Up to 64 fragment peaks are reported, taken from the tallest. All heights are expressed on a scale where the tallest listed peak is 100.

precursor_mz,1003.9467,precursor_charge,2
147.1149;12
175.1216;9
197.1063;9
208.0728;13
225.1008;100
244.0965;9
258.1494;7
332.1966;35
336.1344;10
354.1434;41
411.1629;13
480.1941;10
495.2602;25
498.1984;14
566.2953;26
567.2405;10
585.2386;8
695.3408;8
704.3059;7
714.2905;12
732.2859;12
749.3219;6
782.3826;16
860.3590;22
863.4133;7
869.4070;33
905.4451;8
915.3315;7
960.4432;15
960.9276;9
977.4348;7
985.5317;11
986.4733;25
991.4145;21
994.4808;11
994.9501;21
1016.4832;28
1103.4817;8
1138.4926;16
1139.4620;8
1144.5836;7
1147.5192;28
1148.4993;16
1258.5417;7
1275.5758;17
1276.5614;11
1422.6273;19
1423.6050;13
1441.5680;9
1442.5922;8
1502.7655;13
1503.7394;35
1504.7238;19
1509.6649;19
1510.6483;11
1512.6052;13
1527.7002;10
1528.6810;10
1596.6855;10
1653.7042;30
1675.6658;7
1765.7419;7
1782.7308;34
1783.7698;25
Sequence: SHEGSSFQMFSSEAYGQK - 99%
PTMs: none
Formula: C86H123N23O31S
Monoisotopic mass: 2005.8476 Da
Error: +15.6 ppm
Matched intensity: 66%
Peptide ends: one end was not made by the enzyme
Fragment matches:
147.11,y(1)
197.11,a(2)
225.10,b(2)
258.15,y(2)-NH3
332.20,y(3)
336.13,b(3)-H2O
354.14,b(3)
411.16,b(4)
480.19,b(5)-H2O
495.26,y(4)
498.20,b(5)
566.30,y(5)
585.24,b(6)
695.34,y(6)
704.31,a(7)
714.29,b(7)-H2O
732.29,b(7)
782.38,y(7)
860.36,b(8)
869.41,y(8)
991.41,b(9)
994.95,precursor-H2O(2+)
1016.48,y(9)
1147.52,y(10)
1258.54,y(11)-NH3
1275.58,y(11)
1422.63,y(12)
1441.57,b(13)
1509.66,y(13)
1512.61,b(14)
1596.69,y(14)
1653.70,y(15)
1675.67,b(15)
1765.74,y(16)-NH3
1782.73,y(16)

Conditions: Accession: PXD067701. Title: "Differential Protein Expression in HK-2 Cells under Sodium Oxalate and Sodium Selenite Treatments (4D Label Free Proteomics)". Taxonomy: Homo sapiens. Recorded for this sample: strain: HK-2; material: cells. enzyme=trypsin. Instrument = Q Exactive; fragmentation = HCD.